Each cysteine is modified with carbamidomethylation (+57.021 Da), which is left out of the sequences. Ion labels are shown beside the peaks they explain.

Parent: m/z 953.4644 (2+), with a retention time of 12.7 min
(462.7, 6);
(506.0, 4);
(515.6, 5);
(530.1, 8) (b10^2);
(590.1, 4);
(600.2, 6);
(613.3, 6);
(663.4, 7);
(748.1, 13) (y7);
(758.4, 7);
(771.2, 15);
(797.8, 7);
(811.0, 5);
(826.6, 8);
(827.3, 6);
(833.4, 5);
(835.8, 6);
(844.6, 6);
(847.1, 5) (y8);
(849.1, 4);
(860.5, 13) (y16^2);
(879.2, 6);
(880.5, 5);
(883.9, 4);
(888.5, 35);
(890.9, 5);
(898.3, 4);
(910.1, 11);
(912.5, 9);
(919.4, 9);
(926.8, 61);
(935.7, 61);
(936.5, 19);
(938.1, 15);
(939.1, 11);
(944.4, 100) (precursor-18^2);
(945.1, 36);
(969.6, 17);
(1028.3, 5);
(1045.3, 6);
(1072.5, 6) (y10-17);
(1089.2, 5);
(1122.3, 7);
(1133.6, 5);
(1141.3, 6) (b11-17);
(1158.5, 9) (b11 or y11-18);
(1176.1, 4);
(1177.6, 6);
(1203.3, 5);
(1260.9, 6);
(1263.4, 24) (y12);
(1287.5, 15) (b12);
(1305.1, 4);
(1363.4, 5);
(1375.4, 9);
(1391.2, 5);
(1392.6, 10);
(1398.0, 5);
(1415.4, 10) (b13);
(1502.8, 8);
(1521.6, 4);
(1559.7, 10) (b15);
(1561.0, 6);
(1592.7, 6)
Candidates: {"EGKAEQSSQNVEKGSQSI": 0.99}
Mods: none
Chemical formula: C76H128N24O33
Precursor mass error: +3.5 ppm
Explained intensity: 29%
Protein: Glycerol-3-phosphate dehydrogenase [NAD(P)+] (gpsA, A0A2T5IME9)
Location: 331-348
Taxon: Trichococcus patagoniensis
Measured neutral mass: 1904.914 Da
Residues the ladder does not order: E1-G2, K3-Q6, S7-N10, G14-S15, Q16-I18

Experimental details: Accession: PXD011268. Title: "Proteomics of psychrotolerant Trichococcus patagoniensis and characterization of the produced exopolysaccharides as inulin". The sample was prepared from Trichococcus patagoniensis. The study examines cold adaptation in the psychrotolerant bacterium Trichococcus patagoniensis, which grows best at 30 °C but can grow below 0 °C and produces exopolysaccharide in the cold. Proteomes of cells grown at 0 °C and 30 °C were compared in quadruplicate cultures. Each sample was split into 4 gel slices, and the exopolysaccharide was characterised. Experimental condition: strain: DSM 18806T; material: cells; treatment: growth at 30 °C; extract: French press lysate, in-gel tryptic digest; fraction: gel slice c. Enzymatic digestion was performed using trypsin. Instrument = LTQ Orbitrap; fragmentation = CID. Fragment m/z values are accurate only to about 0.5.